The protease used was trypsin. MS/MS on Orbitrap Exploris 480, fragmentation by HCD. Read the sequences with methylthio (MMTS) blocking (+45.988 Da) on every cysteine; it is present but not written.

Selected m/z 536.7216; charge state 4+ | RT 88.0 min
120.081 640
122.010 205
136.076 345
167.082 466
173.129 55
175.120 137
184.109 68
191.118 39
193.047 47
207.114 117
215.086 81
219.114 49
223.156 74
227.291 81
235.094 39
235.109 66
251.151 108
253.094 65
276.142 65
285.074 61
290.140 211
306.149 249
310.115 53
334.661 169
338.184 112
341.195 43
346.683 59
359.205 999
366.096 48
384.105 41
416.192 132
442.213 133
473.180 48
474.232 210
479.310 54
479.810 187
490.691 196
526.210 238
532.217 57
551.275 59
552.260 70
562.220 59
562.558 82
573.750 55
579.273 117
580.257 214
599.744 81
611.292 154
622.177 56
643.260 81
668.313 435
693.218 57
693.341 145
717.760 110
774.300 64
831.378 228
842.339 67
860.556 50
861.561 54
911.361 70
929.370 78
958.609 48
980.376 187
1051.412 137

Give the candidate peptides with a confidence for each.
QMSLHLCSFACYGHDPSR [near certain]

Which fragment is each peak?
120.081 → imm(F)
136.076 → imm(Y)
175.120 → y1
191.118 → int(FA-CO)
207.114 → int(SF-CO)
219.114 → int(FA)
223.156 → int(LH-CO)
235.109 → int(SF)
251.151 → int(LH)
253.094 → int(HD)
290.140 → b5-H2O^2+
306.149 → y5^2+
310.115 → int(GHD)
334.661 → y6^2+
338.184 → int(SLH)
341.195 → y3-H2O
346.683 → b6-H2O^2+
359.205 → y3
366.096 → int(CSF-H2O)
384.105 → int(CSF)
416.192 → y7^2+
442.213 → b4-H2O
473.180 → int(YGHD)
474.232 → y4
490.691 → y8^2+
526.210 → y9^2+
532.217 → p-H2O^4+
562.220 → y14^3+
562.558 → y14^3+ M+1
573.750 → b10-H2O^2+
579.273 → b5-H2O
580.257 → b5-NH3
599.744 → y10^2+
611.292 → y5
643.260 → y11^2+
668.313 → y6
693.341 → b6-NH3
717.760 → y12^2+
774.300 → y13^2+
831.378 → y7
842.339 → b7-NH3
929.370 → b8-NH3
980.376 → y8
1051.412 → y9

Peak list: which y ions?
y1, y3, y4, y5, y6, y7, y8, y9, y10, y11, y12, y13 and y14.

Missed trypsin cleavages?
Missed sites: 0.

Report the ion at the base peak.
Peak m/z 359.205 -> y3: the last 3 residues (PSR), charge 1+.